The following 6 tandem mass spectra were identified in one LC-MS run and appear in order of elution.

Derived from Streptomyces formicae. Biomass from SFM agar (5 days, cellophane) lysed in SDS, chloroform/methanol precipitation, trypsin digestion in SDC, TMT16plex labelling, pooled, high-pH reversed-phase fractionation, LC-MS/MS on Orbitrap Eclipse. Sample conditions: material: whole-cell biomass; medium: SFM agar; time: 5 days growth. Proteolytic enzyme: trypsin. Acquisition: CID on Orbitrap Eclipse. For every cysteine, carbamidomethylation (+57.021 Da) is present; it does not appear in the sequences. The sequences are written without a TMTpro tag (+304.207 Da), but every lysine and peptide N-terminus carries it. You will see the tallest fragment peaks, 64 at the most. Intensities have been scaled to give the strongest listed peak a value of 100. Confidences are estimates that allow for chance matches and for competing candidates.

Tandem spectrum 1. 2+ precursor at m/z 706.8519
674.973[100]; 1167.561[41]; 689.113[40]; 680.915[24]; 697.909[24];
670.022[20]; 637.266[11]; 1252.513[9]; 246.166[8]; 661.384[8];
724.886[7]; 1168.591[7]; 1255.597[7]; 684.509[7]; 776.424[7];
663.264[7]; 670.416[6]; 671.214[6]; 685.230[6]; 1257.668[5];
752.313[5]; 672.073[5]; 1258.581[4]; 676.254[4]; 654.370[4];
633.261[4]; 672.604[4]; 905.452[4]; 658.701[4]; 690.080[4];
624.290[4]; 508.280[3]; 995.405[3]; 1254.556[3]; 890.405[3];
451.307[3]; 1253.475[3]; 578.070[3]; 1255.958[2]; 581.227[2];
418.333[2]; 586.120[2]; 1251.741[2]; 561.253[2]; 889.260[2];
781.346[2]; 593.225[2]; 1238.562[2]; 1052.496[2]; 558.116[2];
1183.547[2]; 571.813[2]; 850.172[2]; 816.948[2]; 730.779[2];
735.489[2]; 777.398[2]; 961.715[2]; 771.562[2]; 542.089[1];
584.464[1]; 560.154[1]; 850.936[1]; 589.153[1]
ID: LQDDEFDAR (near certain, 99%)
Chemical formula: C54[13C]7H94N14[15N]2O22
Calculated mass: 1411.6904 Da
Explained intensity: 15%
Precursor neutral mass: 1411.689 Da
Peak identities:
674.973[100] [unassigned]; 1167.561[41] [b7]; 689.113[40] [unassigned]; 680.915[24] [unassigned]; 697.909[24] [unassigned];
670.022[20] [unassigned]; 637.266[11] [unassigned]; 1252.513[9] [unassigned]; 246.166[8] [unassigned]; 661.384[8] [b3];
724.886[7] [unassigned]; 1168.591[7] [unassigned]; 1255.597[7] [unassigned]; 684.509[7] [unassigned]; 776.424[7] [b4];
663.264[7] [unassigned]; 670.416[6] [unassigned]; 671.214[6] [unassigned]; 685.230[6] [unassigned]; 1257.668[5] [unassigned];
752.313[5] [y6]; 672.073[5] [unassigned]; 1258.581[4] [unassigned]; 676.254[4] [unassigned]; 654.370[4] [unassigned];
633.261[4] [unassigned]; 672.604[4] [unassigned]; 905.452[4] [b5]; 658.701[4] [unassigned]; 690.080[4] [unassigned];
624.290[4] [unassigned]; 508.280[3] [unassigned]; 995.405[3] [y8]; 1254.556[3] [unassigned]; 890.405[3] [unassigned];
451.307[3] [unassigned]; 1253.475[3] [unassigned]; 578.070[3] [unassigned]; 1255.958[2] [unassigned]; 581.227[2] [unassigned];
418.333[2] [unassigned]; 586.120[2] [unassigned]; 1251.741[2] [unassigned]; 561.253[2] [unassigned]; 889.260[2] [unassigned];
781.346[2] [unassigned]; 593.225[2] [unassigned]; 1238.562[2] [b8]; 1052.496[2] [b6]; 558.116[2] [unassigned];
1183.547[2] [unassigned]; 571.813[2] [unassigned]; 850.172[2] [unassigned]; 816.948[2] [unassigned]; 730.779[2] [unassigned];
735.489[2] [unassigned]; 777.398[2] [unassigned]; 961.715[2] [unassigned]; 771.562[2] [unassigned]; 542.089[1] [unassigned];
584.464[1] [unassigned]; 560.154[1] [unassigned]; 850.936[1] [unassigned]; 589.153[1] [unassigned]

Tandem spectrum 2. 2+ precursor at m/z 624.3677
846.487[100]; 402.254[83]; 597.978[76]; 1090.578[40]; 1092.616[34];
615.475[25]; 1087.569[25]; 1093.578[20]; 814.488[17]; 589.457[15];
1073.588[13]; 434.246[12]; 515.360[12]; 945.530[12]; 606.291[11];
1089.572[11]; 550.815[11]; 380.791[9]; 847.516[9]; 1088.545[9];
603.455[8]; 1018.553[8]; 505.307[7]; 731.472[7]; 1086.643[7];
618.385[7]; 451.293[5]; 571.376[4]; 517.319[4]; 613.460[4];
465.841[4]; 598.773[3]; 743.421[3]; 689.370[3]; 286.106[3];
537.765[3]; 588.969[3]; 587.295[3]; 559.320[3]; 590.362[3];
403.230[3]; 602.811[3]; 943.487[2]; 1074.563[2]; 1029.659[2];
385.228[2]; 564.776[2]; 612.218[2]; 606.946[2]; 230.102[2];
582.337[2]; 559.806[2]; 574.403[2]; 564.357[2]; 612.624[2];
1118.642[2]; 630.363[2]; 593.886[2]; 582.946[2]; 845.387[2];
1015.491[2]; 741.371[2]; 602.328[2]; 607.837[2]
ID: EALLDVQR (near certain, 99%)
Chemical formula: C48[13C]7H95N13[15N]2O17
Calculated mass: 1246.7206 Da
Explained intensity: 39%
Precursor neutral mass: 1246.721 Da
Peak identities:
846.487[100] [b5]; 402.254[83] [y3]; 597.978[76] [unassigned]; 1090.578[40] [unassigned]; 1092.616[34] [unassigned];
615.475[25] [unassigned]; 1087.569[25] [unassigned]; 1093.578[20] [unassigned]; 814.488[17] [y7]; 589.457[15] [unassigned];
1073.588[13] [b7]; 434.246[12] [b1]; 515.360[12] [unassigned]; 945.530[12] [b6]; 606.291[11] [unassigned];
1089.572[11] [unassigned]; 550.815[11] [unassigned]; 380.791[9] [unassigned]; 847.516[9] [unassigned]; 1088.545[9] [unassigned];
603.455[8] [unassigned]; 1018.553[8] [unassigned]; 505.307[7] [b2]; 731.472[7] [b4]; 1086.643[7] [unassigned];
618.385[7] [b3]; 451.293[5] [unassigned]; 571.376[4] [unassigned]; 517.319[4] [unassigned]; 613.460[4] [unassigned];
465.841[4] [unassigned]; 598.773[3] [unassigned]; 743.421[3] [y6]; 689.370[3] [unassigned]; 286.106[3] [unassigned];
537.765[3] [unassigned]; 588.969[3] [unassigned]; 587.295[3] [unassigned]; 559.320[3] [unassigned]; 590.362[3] [a3];
403.230[3] [unassigned]; 602.811[3] [unassigned]; 943.487[2] [unassigned]; 1074.563[2] [unassigned]; 1029.659[2] [unassigned];
385.228[2] [y3-NH3]; 564.776[2] [unassigned]; 612.218[2] [unassigned]; 606.946[2] [unassigned]; 230.102[2] [unassigned];
582.337[2] [unassigned]; 559.806[2] [unassigned]; 574.403[2] [unassigned]; 564.357[2] [unassigned]; 612.624[2] [unassigned];
1118.642[2] [unassigned]; 630.363[2] [y5]; 593.886[2] [unassigned]; 582.946[2] [unassigned]; 845.387[2] [unassigned];
1015.491[2] [unassigned]; 741.371[2] [unassigned]; 602.328[2] [unassigned]; 607.837[2] [unassigned]

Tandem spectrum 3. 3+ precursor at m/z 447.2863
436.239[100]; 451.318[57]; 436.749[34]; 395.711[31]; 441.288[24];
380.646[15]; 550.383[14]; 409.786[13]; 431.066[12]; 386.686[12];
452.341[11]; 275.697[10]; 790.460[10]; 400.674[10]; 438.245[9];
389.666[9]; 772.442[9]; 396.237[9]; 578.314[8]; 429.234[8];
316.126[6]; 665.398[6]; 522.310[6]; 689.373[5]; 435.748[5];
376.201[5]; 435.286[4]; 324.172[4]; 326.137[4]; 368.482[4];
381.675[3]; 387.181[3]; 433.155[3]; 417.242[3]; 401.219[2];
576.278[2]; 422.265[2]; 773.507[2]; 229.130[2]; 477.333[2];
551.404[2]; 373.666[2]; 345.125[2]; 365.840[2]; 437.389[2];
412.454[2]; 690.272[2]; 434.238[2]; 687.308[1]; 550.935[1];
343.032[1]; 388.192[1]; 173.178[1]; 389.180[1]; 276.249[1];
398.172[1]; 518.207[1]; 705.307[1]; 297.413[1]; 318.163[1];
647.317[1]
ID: GVDLTVK (very likely, 90%)
Chemical formula: C48[13C]14H108N10[15N]4O17
Calculated mass: 1338.8368 Da
Explained intensity: 26%
Precursor neutral mass: 1338.837 Da
Peak identities:
436.239[100] [unassigned]; 451.318[57] [y1]; 436.749[34] [unassigned]; 395.711[31] [unassigned]; 441.288[24] [precursor-H2O^3+];
380.646[15] [unassigned]; 550.383[14] [y2]; 409.786[13] [unassigned]; 431.066[12] [unassigned]; 386.686[12] [unassigned];
452.341[11] [unassigned]; 275.697[10] [y2^2+]; 790.460[10] [b5]; 400.674[10] [unassigned]; 438.245[9] [unassigned];
389.666[9] [unassigned]; 772.442[9] [b5-H2O]; 396.237[9] [unassigned]; 578.314[8] [unassigned]; 429.234[8] [internal VDLT];
316.126[6] [unassigned]; 665.398[6] [unassigned]; 522.310[6] [unassigned]; 689.373[5] [unassigned]; 435.748[5] [unassigned];
376.201[5] [unassigned]; 435.286[4] [unassigned]; 324.172[4] [unassigned]; 326.137[4] [unassigned]; 368.482[4] [unassigned];
381.675[3] [unassigned]; 387.181[3] [unassigned]; 433.155[3] [unassigned]; 417.242[3] [unassigned]; 401.219[2] [unassigned];
576.278[2] [unassigned]; 422.265[2] [unassigned]; 773.507[2] [unassigned]; 229.130[2] [unassigned]; 477.333[2] [unassigned];
551.404[2] [unassigned]; 373.666[2] [unassigned]; 345.125[2] [unassigned]; 365.840[2] [unassigned]; 437.389[2] [unassigned];
412.454[2] [unassigned]; 690.272[2] [unassigned]; 434.238[2] [unassigned]; 687.308[1] [unassigned]; 550.935[1] [unassigned];
343.032[1] [unassigned]; 388.192[1] [unassigned]; 173.178[1] [unassigned]; 389.180[1] [unassigned]; 276.249[1] [unassigned];
398.172[1] [unassigned]; 518.207[1] [unassigned]; 705.307[1] [unassigned]; 297.413[1] [unassigned]; 318.163[1] [unassigned];
647.317[1] [unassigned]

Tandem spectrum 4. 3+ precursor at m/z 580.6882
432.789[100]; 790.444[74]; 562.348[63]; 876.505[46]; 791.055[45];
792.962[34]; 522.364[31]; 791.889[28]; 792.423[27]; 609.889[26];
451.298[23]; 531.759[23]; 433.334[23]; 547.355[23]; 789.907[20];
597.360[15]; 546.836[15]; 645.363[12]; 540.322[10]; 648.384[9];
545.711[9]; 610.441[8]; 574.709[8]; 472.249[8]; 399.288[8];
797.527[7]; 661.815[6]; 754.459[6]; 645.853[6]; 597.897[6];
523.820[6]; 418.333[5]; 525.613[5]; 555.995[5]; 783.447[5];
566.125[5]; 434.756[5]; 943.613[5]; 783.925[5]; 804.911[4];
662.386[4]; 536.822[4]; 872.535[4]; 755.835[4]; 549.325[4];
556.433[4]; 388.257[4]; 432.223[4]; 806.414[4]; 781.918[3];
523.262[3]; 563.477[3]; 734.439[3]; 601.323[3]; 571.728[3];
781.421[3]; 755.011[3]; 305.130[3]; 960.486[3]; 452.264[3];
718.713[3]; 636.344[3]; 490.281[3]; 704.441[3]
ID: LTEIDLSGKR (very likely, 90%)
Chemical formula: C64[13C]14H136N16[15N]4O23
Calculated mass: 1739.0438 Da
Explained intensity: 21%
Precursor neutral mass: 1739.043 Da
Peak identities:
432.789[100] [y5^2+]; 790.444[74] [unassigned]; 562.348[63] [unassigned]; 876.505[46] [b5]; 791.055[45] [unassigned];
792.962[34] [unassigned]; 522.364[31] [unassigned]; 791.889[28] [unassigned]; 792.423[27] [unassigned]; 609.889[26] [unassigned];
451.298[23] [unassigned]; 531.759[23] [unassigned]; 433.334[23] [unassigned]; 547.355[23] [unassigned]; 789.907[20] [unassigned];
597.360[15] [unassigned]; 546.836[15] [y7^2+]; 645.363[12] [unassigned]; 540.322[10] [unassigned]; 648.384[9] [b3];
545.711[9] [unassigned]; 610.441[8] [unassigned]; 574.709[8] [unassigned]; 472.249[8] [unassigned]; 399.288[8] [unassigned];
797.527[7] [unassigned]; 661.815[6] [unassigned]; 754.459[6] [unassigned]; 645.853[6] [unassigned]; 597.897[6] [unassigned];
523.820[6] [unassigned]; 418.333[5] [unassigned]; 525.613[5] [unassigned]; 555.995[5] [unassigned]; 783.447[5] [b9^2+];
566.125[5] [unassigned]; 434.756[5] [unassigned]; 943.613[5] [unassigned]; 783.925[5] [unassigned]; 804.911[4] [unassigned];
662.386[4] [unassigned]; 536.822[4] [unassigned]; 872.535[4] [unassigned]; 755.835[4] [unassigned]; 549.325[4] [unassigned];
556.433[4] [unassigned]; 388.257[4] [unassigned]; 432.223[4] [unassigned]; 806.414[4] [unassigned]; 781.918[3] [unassigned];
523.262[3] [unassigned]; 563.477[3] [unassigned]; 734.439[3] [y4-NH3]; 601.323[3] [unassigned]; 571.728[3] [unassigned];
781.421[3] [unassigned]; 755.011[3] [unassigned]; 305.130[3] [unassigned]; 960.486[3] [unassigned]; 452.264[3] [unassigned];
718.713[3] [unassigned]; 636.344[3] [unassigned]; 490.281[3] [y6^2+]; 704.441[3] [unassigned]

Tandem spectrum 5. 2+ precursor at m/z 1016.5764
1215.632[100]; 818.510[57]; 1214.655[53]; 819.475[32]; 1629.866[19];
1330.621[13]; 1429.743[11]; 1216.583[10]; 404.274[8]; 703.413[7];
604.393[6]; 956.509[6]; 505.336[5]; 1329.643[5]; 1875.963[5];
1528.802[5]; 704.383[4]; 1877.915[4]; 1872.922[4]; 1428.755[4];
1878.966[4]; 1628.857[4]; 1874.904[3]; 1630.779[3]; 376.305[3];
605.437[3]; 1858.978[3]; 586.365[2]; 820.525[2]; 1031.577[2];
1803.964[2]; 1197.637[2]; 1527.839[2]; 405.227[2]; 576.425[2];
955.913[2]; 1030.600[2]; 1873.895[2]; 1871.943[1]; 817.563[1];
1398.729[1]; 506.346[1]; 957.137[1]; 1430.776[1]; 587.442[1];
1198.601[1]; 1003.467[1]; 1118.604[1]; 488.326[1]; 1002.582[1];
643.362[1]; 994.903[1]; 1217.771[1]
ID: VTVVDPSPNALFALER (very likely, 90%)
Chemical formula: C86[13C]7H151N21[15N]2O27
Calculated mass: 2031.1325 Da
Explained intensity: 44%
Precursor neutral mass: 2031.138 Da
Peak identities:
1215.632[100] [unassigned]; 818.510[57] [b5]; 1214.655[53] [y11]; 819.475[32] [y7]; 1629.866[19] [unassigned];
1330.621[13] [unassigned]; 1429.743[11] [unassigned]; 1216.583[10] [unassigned]; 404.274[8] [b1]; 703.413[7] [unassigned];
604.393[6] [b3]; 956.509[6] [unassigned]; 505.336[5] [b2]; 1329.643[5] [y12]; 1875.963[5] [unassigned];
1528.802[5] [unassigned]; 704.383[4] [unassigned]; 1877.915[4] [unassigned]; 1872.922[4] [unassigned]; 1428.755[4] [y13];
1878.966[4] [unassigned]; 1628.857[4] [y15]; 1874.904[3] [unassigned]; 1630.779[3] [unassigned]; 376.305[3] [unassigned];
605.437[3] [unassigned]; 1858.978[3] [unassigned]; 586.365[2] [b3-H2O]; 820.525[2] [unassigned]; 1031.577[2] [unassigned];
1803.964[2] [unassigned]; 1197.637[2] [y11-NH3]; 1527.839[2] [y14]; 405.227[2] [unassigned]; 576.425[2] [a3];
955.913[2] [unassigned]; 1030.600[2] [y9]; 1873.895[2] [unassigned]; 1871.943[1] [unassigned]; 817.563[1] [unassigned];
1398.729[1] [unassigned]; 506.346[1] [b2 13C]; 957.137[1] [unassigned]; 1430.776[1] [unassigned]; 587.442[1] [unassigned];
1198.601[1] [unassigned]; 1003.467[1] [unassigned]; 1118.604[1] [unassigned]; 488.326[1] [unassigned]; 1002.582[1] [b7];
643.362[1] [unassigned]; 994.903[1] [unassigned]; 1217.771[1] [unassigned]

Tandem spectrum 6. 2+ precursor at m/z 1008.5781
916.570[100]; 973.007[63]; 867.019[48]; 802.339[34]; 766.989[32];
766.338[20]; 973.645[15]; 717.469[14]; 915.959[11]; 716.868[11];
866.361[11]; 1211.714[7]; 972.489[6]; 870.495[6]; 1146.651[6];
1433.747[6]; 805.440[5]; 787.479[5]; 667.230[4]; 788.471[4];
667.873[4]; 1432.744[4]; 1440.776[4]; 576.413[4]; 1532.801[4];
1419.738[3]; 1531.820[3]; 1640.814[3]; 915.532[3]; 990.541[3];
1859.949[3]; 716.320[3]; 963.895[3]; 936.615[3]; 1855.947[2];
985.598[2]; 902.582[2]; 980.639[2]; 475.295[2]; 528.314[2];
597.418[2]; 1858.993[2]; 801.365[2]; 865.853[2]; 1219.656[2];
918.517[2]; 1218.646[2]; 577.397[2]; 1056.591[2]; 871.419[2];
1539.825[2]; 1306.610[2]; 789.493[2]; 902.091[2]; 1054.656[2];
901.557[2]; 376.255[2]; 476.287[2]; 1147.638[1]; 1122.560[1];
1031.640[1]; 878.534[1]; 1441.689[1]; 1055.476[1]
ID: ATVNDLLDCIPLLVR (very likely, 90%)
Chemical formula: C83[13C]7H155N21[15N]2O26S
Calculated mass: 2015.1410 Da
Explained intensity: 8%
Precursor neutral mass: 2015.142 Da
Peak identities:
916.570[100] [unassigned]; 973.007[63] [unassigned]; 867.019[48] [unassigned]; 802.339[34] [unassigned]; 766.989[32] [unassigned];
766.338[20] [unassigned]; 973.645[15] [unassigned]; 717.469[14] [unassigned]; 915.959[11] [unassigned]; 716.868[11] [unassigned];
866.361[11] [unassigned]; 1211.714[7] [y10]; 972.489[6] [unassigned]; 870.495[6] [y7]; 1146.651[6] [b8];
1433.747[6] [unassigned]; 805.440[5] [b5]; 787.479[5] [unassigned]; 667.230[4] [unassigned]; 788.471[4] [unassigned];
667.873[4] [unassigned]; 1432.744[4] [unassigned]; 1440.776[4] [y12]; 576.413[4] [unassigned]; 1532.801[4] [unassigned];
1419.738[3] [b10]; 1531.820[3] [unassigned]; 1640.814[3] [unassigned]; 915.532[3] [unassigned]; 990.541[3] [unassigned];
1859.949[3] [unassigned]; 716.320[3] [unassigned]; 963.895[3] [unassigned]; 936.615[3] [unassigned]; 1855.947[2] [unassigned];
985.598[2] [unassigned]; 902.582[2] [unassigned]; 980.639[2] [unassigned]; 475.295[2] [unassigned]; 528.314[2] [unassigned];
597.418[2] [y5]; 1858.993[2] [unassigned]; 801.365[2] [unassigned]; 865.853[2] [unassigned]; 1219.656[2] [unassigned];
918.517[2] [b6]; 1218.646[2] [unassigned]; 577.397[2] [unassigned]; 1056.591[2] [unassigned]; 871.419[2] [unassigned];
1539.825[2] [y13]; 1306.610[2] [unassigned]; 789.493[2] [unassigned]; 902.091[2] [unassigned]; 1054.656[2] [unassigned];
901.557[2] [unassigned]; 376.255[2] [b1]; 476.287[2] [unassigned]; 1147.638[1] [b8 13C]; 1122.560[1] [unassigned];
1031.640[1] [b7]; 878.534[1] [unassigned]; 1441.689[1] [unassigned]; 1055.476[1] [unassigned]